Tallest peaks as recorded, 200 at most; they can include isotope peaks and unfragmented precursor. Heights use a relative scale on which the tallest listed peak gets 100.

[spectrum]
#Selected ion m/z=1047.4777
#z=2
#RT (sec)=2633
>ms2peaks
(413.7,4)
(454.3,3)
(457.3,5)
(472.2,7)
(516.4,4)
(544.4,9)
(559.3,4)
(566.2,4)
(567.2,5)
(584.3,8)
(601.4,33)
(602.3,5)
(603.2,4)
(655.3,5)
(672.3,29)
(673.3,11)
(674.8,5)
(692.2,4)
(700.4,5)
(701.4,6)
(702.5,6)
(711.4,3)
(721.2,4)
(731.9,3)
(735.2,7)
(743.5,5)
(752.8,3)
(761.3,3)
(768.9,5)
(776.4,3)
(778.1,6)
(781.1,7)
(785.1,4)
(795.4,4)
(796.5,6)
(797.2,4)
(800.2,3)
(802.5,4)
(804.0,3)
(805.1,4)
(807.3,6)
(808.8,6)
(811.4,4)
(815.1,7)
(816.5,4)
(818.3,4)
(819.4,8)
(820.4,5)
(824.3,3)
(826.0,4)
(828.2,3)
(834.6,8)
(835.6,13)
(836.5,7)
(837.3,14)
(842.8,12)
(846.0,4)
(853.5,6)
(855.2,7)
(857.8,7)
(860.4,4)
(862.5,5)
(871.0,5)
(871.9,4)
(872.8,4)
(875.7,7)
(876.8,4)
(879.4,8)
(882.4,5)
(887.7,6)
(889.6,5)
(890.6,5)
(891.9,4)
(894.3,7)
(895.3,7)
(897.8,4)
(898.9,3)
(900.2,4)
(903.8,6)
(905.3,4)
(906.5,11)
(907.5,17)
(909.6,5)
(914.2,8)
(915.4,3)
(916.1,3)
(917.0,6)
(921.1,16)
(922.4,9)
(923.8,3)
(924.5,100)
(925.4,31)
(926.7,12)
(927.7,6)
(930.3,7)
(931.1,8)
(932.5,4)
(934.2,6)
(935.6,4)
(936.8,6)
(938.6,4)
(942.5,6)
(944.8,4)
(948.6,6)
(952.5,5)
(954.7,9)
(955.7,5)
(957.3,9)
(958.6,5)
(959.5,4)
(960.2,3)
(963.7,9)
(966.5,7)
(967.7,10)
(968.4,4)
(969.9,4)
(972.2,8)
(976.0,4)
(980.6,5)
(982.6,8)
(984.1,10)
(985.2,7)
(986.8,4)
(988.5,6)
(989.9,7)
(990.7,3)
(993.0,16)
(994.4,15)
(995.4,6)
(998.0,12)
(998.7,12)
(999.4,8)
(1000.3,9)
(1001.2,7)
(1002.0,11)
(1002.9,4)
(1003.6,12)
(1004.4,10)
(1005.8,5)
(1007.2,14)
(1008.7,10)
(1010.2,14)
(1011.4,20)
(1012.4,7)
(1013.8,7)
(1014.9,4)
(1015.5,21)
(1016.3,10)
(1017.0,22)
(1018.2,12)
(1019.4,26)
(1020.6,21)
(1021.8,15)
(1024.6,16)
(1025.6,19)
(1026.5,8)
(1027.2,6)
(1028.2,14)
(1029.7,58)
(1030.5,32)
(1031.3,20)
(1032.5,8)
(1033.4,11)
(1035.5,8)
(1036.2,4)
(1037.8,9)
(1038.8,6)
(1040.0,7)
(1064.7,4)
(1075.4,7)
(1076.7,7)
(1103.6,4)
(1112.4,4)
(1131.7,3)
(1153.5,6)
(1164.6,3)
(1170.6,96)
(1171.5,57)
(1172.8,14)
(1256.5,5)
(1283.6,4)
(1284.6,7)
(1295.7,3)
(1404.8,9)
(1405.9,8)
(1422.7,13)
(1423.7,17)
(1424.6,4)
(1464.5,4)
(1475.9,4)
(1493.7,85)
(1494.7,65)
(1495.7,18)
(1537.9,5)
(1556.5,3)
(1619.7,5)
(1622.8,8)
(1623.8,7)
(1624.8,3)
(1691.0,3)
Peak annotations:
m/z 457.3: y3 +YFK
m/z 544.4: y4 +S
m/z 672.3: y5 +Q
m/z 835.6: y6 +Y
m/z 922.4: y7 +S
m/z 1019.4: y8 +P
m/z 1170.6: y9 +C(+47.98)
m/z 1283.6: y10 +L
m/z 1493.7: y12 +PL
m/z 1622.8: y13 +E
m/z 472.2: b4
m/z 601.4: b5 +E
m/z 811.4: b7 +PL
m/z 924.5: b8 +L
m/z 1075.4: b9 +C(+47.98)
m/z 1422.7: b12 +PSY
m/z 584.3: b5-17
m/z 906.5: b8-18
m/z 907.5: b8-17
m/z 1619.7: b14-18
m/z 602.3: b5 isotope
m/z 673.3: y5 isotope
m/z 836.5: y6 isotope
m/z 925.4: b8 isotope
m/z 1020.6: y8 isotope
m/z 1171.5: y9 isotope
m/z 1494.7: y12 isotope
m/z 1623.8: y13 isotope
Top candidate: SQQQEPLLC(+47.98)PSYQSYFK (0.90)
PTMs: trioxidation on C9
Elemental formula: C92H136N22O32S
Monoisotopic mass: 2092.9412 Da
Matched intensity: 36%
Bond coverage: 10 of 16
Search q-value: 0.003
Order taken from the database: S1-Q4, P6-L7, Y15-K17

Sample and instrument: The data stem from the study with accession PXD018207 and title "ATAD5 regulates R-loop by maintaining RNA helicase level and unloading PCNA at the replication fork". Source organism: Homo sapiens. Proteins were proteolysed with trypsin. The instrument in this experiment was Orbitrap Fusion Lumos; ions were fragmented by CID. MS2 resolution: low (0.5 m/z tolerance).